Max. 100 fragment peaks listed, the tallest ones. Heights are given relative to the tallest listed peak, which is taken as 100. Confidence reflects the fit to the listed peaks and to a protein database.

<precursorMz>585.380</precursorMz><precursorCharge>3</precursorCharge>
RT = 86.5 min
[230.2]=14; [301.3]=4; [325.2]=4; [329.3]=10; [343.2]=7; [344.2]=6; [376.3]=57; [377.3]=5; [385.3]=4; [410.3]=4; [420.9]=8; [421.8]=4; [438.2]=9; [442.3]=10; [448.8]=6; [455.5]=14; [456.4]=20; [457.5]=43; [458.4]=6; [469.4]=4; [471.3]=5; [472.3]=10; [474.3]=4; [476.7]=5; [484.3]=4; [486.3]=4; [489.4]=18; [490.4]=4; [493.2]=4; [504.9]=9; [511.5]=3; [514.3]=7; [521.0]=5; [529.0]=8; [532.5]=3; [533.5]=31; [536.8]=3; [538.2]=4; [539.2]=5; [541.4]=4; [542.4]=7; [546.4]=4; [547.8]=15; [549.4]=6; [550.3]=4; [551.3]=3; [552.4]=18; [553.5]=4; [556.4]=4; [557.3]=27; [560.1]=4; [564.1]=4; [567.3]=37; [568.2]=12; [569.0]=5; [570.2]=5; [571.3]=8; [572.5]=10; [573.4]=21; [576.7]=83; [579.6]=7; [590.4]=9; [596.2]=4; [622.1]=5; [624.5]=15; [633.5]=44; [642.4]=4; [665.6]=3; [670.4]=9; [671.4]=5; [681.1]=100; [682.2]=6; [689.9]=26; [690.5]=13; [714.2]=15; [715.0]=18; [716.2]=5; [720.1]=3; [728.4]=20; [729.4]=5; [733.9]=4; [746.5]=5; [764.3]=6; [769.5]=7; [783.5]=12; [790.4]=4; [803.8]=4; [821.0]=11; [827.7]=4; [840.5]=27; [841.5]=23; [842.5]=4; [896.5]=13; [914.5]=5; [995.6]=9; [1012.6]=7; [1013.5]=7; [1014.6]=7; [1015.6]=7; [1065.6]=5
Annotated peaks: 376.3 is y1 +K(tmt), 489.4 is y2 +L, 590.4 is y3 +T, 746.5 is y5 +GV, 914.5 is y7 +PA, 457.5 is y7(2+), 329.3 is b1 +(tmt)-V, 571.3 is b3 +EL, 670.4 is b4 +V, 769.5 is b5 +V, 840.5 is b6 +A, 420.9 is b6(2+), 504.9 is b8(2+) +PA, 1065.6 is b9 +G, 533.5 is b9(2+), 633.5 is b11(2+) +VT, 689.9 is b12(2+) +L, 472.3 is y2-NH3, 572.5 is y3-H2O, 573.4 is y3-NH3, 728.4 is y5-H2O, 624.5 is b11-H2O(2+), 681.1 is b12-H2O(2+), 301.3 is a1, 377.3 is y1 M+1, 490.4 is y2 M+1, 729.4 is y5-H2O M+1
Putative peptide: (tmt)-VELVVAPAGVTLK(tmt) (0.99)
Modified residues: a TMT 6/10/11-plex tag on the N-terminus and a TMT 6/10/11-plex tag on K13 | Chemical formula: C76[13C]8H146N16[15N]2O21 | Calculated monoisotopic mass: 1753.1119 Da | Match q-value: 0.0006 | From protein: Inosine-5'-monophosphate dehydrogenase 1 (Impdh1, P50096) | Protein positions: 183-195 | Observed mass: 1753.118 Da | Stretches of unproven order: E2-L3, P7-A8

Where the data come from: Organism(s): Mus musculus. The proteins were cleaved with trypsin. Instrument: LTQ Orbitrap Velos; fragmentation: CID. Fragment m/z values are accurate only to about 0.5.